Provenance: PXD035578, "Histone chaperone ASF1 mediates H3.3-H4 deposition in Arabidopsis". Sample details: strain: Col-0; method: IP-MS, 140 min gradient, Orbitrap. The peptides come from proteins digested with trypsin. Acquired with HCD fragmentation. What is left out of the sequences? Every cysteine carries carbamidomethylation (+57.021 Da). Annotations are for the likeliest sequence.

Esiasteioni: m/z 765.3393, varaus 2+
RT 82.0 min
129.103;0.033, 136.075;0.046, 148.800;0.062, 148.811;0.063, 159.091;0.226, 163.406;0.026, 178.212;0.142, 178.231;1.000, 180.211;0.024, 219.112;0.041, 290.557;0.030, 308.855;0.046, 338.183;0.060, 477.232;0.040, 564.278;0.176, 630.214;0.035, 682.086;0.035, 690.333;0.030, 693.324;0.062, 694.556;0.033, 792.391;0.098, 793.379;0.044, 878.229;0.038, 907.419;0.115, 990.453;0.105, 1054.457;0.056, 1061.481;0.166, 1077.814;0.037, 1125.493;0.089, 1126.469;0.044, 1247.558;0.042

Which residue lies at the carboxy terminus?
Arginine, R.

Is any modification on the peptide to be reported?
Yes (oxidation on M5).

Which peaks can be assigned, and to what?
338.183: y2+ +YR, 564.278: y4+ +PE, 693.324: y5+ +E, 792.391: y6+ +V, 907.419: y7+ +D, 1054.457: y8+ +M[Oxidation], 1125.493: y9+ +A, 219.112: b2+ +FA, 990.453: y8-CH4SO+, 136.075: immonium Y, 159.091: immonium W

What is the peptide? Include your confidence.
1) FAWAM[Oxidation]DVEPEYR: 99%